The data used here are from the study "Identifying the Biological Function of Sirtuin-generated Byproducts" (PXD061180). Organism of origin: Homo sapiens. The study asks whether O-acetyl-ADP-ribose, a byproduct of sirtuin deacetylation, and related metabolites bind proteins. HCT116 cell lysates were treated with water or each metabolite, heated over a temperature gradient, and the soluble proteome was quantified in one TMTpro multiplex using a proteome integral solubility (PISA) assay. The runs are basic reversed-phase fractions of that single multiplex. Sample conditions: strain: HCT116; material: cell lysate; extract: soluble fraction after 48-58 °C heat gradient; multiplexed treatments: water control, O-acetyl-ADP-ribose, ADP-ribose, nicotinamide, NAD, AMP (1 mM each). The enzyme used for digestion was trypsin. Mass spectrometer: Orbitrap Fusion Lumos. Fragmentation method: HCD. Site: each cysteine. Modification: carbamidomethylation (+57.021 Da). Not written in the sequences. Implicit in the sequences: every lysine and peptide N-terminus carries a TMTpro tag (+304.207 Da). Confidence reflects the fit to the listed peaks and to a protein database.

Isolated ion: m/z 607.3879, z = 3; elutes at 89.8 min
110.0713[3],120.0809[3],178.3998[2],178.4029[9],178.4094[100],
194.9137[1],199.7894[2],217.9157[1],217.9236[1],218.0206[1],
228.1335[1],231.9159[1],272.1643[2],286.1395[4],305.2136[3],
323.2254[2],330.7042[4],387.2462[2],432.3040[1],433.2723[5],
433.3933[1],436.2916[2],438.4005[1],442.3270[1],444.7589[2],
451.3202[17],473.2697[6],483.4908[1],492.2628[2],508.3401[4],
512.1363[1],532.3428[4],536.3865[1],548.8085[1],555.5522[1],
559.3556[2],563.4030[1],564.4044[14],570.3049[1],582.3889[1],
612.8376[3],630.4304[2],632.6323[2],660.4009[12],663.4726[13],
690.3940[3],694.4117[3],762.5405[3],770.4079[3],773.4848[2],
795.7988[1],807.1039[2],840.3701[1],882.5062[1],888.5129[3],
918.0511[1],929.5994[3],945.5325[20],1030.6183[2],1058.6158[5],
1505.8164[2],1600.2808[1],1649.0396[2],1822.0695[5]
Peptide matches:
- QVQIDGLVVLK (confident)
Modified residues: only the fixed ones | Theoretical neutral mass: 1819.1428 Da | Precursor error: -0.5 ppm | Matched intensity: 34% | Backbone bonds with an ion: 10 of 10 | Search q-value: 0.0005 | Neutral mass: 1819.142 Da | Order taken from the database: none
Fragment ions:
m/z 945.5325: b6
m/z 451.3202: y1
m/z 564.4044: y2
m/z 663.4726: y3
m/z 660.4009: b3
m/z 1058.6158: b7
m/z 433.2723: b1
m/z 286.1395: int IDG
m/z 532.3428: b2
m/z 762.5405: y4
m/z 888.5129: b5
m/z 305.2136: cleaved tag
m/z 1030.6183: a7
m/z 773.4848: b4